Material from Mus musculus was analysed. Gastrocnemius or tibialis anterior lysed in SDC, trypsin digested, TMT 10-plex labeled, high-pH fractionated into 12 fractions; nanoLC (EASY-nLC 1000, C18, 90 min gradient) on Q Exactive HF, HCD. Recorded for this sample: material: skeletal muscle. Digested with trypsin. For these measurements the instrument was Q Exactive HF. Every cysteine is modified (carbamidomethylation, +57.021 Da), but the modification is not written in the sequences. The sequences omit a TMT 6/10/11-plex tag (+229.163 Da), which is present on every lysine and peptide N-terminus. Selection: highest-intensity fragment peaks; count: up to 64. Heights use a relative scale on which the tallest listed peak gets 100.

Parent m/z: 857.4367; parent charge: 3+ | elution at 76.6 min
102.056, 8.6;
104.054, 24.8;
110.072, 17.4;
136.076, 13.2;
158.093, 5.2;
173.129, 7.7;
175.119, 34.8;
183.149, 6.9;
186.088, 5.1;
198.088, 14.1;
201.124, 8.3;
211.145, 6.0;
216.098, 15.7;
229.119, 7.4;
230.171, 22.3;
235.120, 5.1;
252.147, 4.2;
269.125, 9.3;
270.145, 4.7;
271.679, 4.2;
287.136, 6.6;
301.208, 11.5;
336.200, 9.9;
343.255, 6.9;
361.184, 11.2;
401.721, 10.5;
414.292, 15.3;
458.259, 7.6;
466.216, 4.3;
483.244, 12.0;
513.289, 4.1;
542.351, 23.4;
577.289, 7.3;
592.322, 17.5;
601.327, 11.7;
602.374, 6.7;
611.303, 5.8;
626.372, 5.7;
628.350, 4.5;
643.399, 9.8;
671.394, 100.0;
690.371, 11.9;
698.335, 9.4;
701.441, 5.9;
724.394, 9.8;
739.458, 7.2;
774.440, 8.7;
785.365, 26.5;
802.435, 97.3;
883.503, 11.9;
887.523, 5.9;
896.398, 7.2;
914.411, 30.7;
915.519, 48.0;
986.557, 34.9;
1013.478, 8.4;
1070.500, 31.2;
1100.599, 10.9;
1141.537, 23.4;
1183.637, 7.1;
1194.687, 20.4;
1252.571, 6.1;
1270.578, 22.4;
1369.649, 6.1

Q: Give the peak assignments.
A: immonium E (102.056), immonium M (104.054), immonium H (110.072), y1-17 (158.093), int(TV-28) (173.129), y1 (175.119), int(AN) (186.088), int(NT-18) (198.088), int(TV) (201.124), int(NT) (216.098), int(VE) (229.119), whole tag (230.171), int(ANT-18) (269.125), int(ANT) (287.136), b1 (301.208), b2 (414.292), y5-17 (466.216), y5 (483.244), b3 (542.351), y6 (611.303), a4 (643.399), b4 (671.394), y7 (698.335), a5 (774.440), y8 (785.365), b5 (802.435), a6 (887.523), y9-18 (896.398), y9 (914.411), b6 (915.519), b7 (986.557), y10 (1013.478), y11 (1070.500), b8 (1100.599), y12 (1141.537), b9-18 (1183.637), y13-18 (1252.571), y13 (1270.578), y14 (1369.649)

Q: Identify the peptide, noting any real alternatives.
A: ALQEMLANTVEAGVESSQGGGHR, very strong, 99%